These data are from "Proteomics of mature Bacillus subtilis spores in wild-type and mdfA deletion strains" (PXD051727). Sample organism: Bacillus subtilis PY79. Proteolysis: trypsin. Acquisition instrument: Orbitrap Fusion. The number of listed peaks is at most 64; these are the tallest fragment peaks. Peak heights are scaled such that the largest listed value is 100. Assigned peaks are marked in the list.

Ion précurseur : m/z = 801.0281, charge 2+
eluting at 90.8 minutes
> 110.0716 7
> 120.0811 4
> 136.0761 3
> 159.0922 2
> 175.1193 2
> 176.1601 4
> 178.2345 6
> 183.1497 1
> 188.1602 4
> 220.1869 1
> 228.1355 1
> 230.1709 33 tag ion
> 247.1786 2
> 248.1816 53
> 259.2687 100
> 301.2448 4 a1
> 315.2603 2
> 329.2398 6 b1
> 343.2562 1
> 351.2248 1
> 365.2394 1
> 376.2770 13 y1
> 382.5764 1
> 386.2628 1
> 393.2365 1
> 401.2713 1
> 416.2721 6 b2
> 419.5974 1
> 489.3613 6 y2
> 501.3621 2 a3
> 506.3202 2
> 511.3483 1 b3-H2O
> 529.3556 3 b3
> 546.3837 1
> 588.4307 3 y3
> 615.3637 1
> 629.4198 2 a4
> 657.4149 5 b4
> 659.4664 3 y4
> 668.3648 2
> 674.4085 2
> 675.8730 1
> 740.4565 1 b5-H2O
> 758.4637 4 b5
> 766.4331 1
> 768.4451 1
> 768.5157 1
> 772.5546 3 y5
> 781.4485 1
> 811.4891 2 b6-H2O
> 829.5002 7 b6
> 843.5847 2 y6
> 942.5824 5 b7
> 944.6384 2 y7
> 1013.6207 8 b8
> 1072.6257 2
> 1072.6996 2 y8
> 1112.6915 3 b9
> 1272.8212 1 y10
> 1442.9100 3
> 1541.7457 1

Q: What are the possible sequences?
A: [+229.1629]-VSLQTALAVIK[+229.1629]
Certainty: 99%

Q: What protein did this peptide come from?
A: D-alanine--D-alanine ligase (ddl, P96612), residues 11 to 21; it is shared, with other genes numbering 1.